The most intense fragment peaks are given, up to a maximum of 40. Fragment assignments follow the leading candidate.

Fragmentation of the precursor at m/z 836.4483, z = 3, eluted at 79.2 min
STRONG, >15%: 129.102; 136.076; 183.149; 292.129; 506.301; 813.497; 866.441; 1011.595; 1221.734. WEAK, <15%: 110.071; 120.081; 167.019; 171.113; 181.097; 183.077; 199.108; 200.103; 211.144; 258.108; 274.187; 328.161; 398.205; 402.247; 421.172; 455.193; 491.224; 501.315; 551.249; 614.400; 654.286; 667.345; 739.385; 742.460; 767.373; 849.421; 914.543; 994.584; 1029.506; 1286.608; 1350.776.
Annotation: 274.19 -> y2 +RV, 402.25 -> y3 +Q, 501.32 -> y4 +V, 614.40 -> y5 +L, 742.46 -> y6 +Q, 813.50 -> y7 +A, 914.54 -> y8 +T, 1011.60 -> y9 +P, 506.30 -> y9 2+, 1221.73 -> y11 +PI, 1350.78 -> y12 +E, 200.10 -> b2 +AQ, 328.16 -> b3 +Q, 491.22 -> b4 +Y, 654.29 -> b5 +Y, 767.37 -> b6 +L, 866.44 -> b7 +V, 1029.51 -> b8 +Y, 1286.61 -> b10 +QE, 183.08 -> b2-NH3, 849.42 -> b7-NH3, 171.11 -> internal PT-CO, 181.10 -> internal PT-H2O, 183.15 -> internal PI-CO, 199.11 -> internal PT, 211.14 -> internal PI, 258.11 -> internal QE, 292.13 -> internal QY, 398.21 -> internal PTAQ, 421.17 -> internal YQE, 455.19 -> internal QYY, 136.08 -> Imm-Y
Possible identities: {"AQQYYLVYQEPIPTAQLVQRV": "confident"}
Mods: none
Calculated monoisotopic mass: 2506.3220 Da
Precursor error: +0.4 ppm
Bond coverage: 17 of 20
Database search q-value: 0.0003
Neutral mass: 2506.323 Da

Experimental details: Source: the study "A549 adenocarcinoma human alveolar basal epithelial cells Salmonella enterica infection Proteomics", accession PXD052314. Organisms in this study: Escherichia coli and Homo sapiens. Recorded for this sample: strain: A549; material: cells. A protease was not used on the sample before the peptides were measured. How were the spectra acquired? On Orbitrap Exploris 480, using HCD.